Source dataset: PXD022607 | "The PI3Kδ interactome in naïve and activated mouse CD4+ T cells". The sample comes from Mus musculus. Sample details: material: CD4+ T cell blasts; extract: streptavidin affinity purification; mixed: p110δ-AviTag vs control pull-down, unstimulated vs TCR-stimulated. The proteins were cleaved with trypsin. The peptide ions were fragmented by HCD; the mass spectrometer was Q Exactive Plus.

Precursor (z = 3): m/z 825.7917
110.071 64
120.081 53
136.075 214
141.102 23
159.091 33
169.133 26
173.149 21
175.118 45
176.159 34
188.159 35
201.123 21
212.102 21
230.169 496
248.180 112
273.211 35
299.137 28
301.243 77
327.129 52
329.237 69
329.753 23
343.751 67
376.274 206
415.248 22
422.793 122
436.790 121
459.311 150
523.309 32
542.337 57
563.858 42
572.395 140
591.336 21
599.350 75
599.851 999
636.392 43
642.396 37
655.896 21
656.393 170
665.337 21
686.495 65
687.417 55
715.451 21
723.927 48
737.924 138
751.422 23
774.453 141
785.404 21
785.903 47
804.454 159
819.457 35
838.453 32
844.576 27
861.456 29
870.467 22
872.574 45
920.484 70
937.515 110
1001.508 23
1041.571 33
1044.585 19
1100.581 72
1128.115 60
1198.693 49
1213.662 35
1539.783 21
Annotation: 376.274 y1, 523.309 y2, 636.392 y3, 751.422 y4, 838.453 y5, 1001.508 y6, 329.237 b1, 686.495 b2, 343.751 b2^2, 872.574 b3, 436.790 b3^2, 542.337 b5^2, 1198.693 b6, 599.851 b6^2, 656.393 b7^2, 737.924 b8^2, 819.457 b9^2, 920.484 b11^2, 459.311 y2-CH4SO, 572.395 y3-CH4SO, 687.417 y4-CH4SO, 774.453 y5-CH4SO, 937.515 y6-CH4SO, 1100.581 y7-CH4SO, 1213.662 y8-CH4SO, 1539.783 y11-CH4SO, 591.336 b6-NH3^2, 301.243 a1, 844.576 a3, 804.454 precursor-CH4SO^3, 212.102 int(PN), 327.129 int(PND), 136.075 imm(Y), 159.091 imm(W), 230.169 tag ion
Interpretation: (tmt)-VK(tmt)WPNDIYYSDLM(ox)K(tmt)
Conf.: 0.90
Not ruled out: none close
PTMs: a TMT 6/10/11-plex tag on the N-terminus, a TMT 6/10/11-plex tag on K2, oxidation on M13 and a TMT 6/10/11-plex tag on K14; Molecular formula: C107[13C]12H182N21[15N]3O30S; Calculated monoisotopic mass: 2474.3488 Da; Bonds covered: 12 of 13; Protein match: Biotin--protein ligase (Hlcs, Q920N2); Protein positions: 562-575; Measured neutral mass: 2474.353 Da; Order not shown by the fragments: P4-N5